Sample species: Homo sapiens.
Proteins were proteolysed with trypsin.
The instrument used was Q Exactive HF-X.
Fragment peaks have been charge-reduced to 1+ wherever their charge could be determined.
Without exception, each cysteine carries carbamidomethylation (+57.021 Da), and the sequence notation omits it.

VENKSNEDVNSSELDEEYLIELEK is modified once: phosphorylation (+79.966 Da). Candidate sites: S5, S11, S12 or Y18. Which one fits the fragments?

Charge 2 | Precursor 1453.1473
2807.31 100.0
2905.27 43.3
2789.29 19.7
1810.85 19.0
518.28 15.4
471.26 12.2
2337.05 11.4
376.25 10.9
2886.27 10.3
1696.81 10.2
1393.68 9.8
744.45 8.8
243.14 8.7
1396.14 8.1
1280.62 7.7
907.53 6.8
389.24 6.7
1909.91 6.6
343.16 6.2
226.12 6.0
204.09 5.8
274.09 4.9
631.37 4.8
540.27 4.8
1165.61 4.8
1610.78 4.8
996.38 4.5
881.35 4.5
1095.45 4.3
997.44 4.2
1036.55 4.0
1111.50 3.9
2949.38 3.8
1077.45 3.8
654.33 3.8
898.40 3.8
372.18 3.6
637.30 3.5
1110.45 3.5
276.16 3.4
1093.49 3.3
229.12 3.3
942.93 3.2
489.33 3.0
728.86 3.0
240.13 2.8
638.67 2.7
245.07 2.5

On the basis of y14 at 1696.81, y15 at 1810.85 and y16 at 1909.91, the site that fits is S5, not S11. The signal assigned to y14 at 1696.81, y15 at 1810.85 and y16 at 1909.91 is compatible with S5 and not with S12. The ions y11 at 1393.68, y14 at 1696.81 and y15 at 1810.85 fit S5 and not Y18. The modification is placed on S5, which gives VENKS[+79.9663]NEDVNSSELDEEYLIELEK.

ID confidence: confident
Peak annotations:
| m/z | ion |
|---|---|
| 2905.27 | precursor |
| 1810.85 | y15 |
| 518.28 | y4 |
| 471.26 | b4 |
| 2337.05 | y20-H3PO4 |
| 1696.81 | y14 |
| 1393.68 | y11 |
| 744.45 | y6 |
| 243.14 | int NK |
| 1280.62 | y10 |
| 907.53 | y7 |
| 389.24 | y3 |
| 1909.91 | y16 |
| 343.16 | b3 |
| 631.37 | y5 |
| 540.27 | b5-H3PO4 |
| 1165.61 | y9 |
| 996.38 | b8 |
| 881.35 | b7 |
| 1095.45 | b9 |
| 997.44 | b9-H3PO4 |
| 1036.55 | y8 |
| 1111.50 | b10-H3PO4 |
| 654.33 | b6-H3PO4 |
| 898.40 | b8-H3PO4 |
| 276.16 | y2 |
| 229.12 | b2 |
| 245.07 | int ED |